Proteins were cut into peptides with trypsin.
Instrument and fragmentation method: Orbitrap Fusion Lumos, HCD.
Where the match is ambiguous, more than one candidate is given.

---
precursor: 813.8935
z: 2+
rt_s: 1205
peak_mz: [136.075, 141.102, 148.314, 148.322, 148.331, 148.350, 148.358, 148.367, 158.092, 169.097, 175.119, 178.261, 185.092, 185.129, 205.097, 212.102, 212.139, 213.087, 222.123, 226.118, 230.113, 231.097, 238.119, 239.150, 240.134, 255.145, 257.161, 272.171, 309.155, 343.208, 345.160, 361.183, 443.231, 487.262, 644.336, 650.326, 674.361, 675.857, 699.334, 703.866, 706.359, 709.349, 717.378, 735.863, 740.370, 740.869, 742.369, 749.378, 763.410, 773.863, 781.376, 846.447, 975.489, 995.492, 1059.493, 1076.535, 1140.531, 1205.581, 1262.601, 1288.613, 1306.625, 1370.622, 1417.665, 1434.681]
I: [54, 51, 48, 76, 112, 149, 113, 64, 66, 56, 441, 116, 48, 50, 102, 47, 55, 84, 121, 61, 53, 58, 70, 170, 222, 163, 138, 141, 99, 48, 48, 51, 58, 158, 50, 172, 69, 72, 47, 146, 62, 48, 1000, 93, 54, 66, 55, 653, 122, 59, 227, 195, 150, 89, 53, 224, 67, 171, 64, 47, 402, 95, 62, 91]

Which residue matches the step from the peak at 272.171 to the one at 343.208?
Between the peaks lies a gap of 71.037, matching alanine (A), for which the residue mass is 71.037.

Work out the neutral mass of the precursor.
It comes to 1625.772 Da, via (m/z − 1.00728) × 2.

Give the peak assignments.
136.08 immonium Y | 158.09 y1-NH3 | 175.12 y1 | 239.15 b2-H2O | 240.13 b2-NH3 | 255.15 y2-NH3 | 257.16 b2 | 272.17 y2 | 343.21 y3 | 487.26 y5 | 650.33 y6 | 699.33 b6-H2O | 763.41 y7 | 846.45 y8-CH4SO | 975.49 y9-CH4SO | 1076.54 y10-CH4SO | 1140.53 b9 | 1205.58 y11-CH4SO | 1306.63 y12-CH4SO | 1370.62 y12 | 1434.68 y13-CH4SO

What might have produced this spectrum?
KQTETEM[+15.9949]LYGSAPR (prob. 0.99)

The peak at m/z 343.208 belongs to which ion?
The ion observed at m/z 343.208 is y3. It represents the last 3 residues (APR), charge 1+.